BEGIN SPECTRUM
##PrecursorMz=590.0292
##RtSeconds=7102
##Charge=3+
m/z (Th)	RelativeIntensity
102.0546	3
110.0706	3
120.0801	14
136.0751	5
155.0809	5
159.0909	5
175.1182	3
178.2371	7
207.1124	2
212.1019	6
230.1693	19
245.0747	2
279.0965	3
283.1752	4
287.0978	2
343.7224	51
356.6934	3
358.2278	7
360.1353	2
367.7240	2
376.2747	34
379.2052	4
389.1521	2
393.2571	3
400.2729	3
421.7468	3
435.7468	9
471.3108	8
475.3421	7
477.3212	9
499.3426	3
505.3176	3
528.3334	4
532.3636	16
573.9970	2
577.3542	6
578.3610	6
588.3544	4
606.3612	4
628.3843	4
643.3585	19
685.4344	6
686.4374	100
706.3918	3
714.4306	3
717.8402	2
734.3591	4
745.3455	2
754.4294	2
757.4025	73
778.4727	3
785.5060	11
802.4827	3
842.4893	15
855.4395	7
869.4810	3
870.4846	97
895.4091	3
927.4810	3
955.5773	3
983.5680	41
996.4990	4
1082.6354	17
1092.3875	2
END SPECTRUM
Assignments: 376.2747 [y1], 475.3421 [y2], 532.3636 [y3], 686.4374 [y5], 343.7224 [y5^2], 785.5060 [y6], 393.2571 [y6^2], 358.2278 [b1], 471.3108 [b2], 528.3334 [b3], 643.3585 [b4], 757.4025 [b5], 870.4846 [b6], 983.5680 [b7], 1082.6354 [b8], 842.4893 [a6], 955.5773 [a7], 155.0809 [int(PG)], 212.1019 [int(PGG)], 287.0978 [int(GDN)], 230.1693 [whole tag]
Top candidate: [+229.1629]-QIGDNLIVPGGVK[+229.1629]
How sure: confident, 99%
Molecular formula: C74[13C]8H140N18[15N]2O22; Mass error: -0.1 ppm; Intensity explained: 76%; Stretches of unproven order: P9-G10

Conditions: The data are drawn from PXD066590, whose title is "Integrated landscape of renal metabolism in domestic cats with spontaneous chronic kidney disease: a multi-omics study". The sample comes from Felis catus. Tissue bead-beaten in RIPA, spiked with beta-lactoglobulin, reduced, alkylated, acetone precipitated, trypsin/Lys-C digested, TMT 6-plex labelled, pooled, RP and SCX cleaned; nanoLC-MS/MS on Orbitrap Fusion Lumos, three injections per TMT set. The sample: material: kidney cortex. Enzymatic digestion was performed using trypsin. These spectra were measured on Orbitrap Fusion Lumos.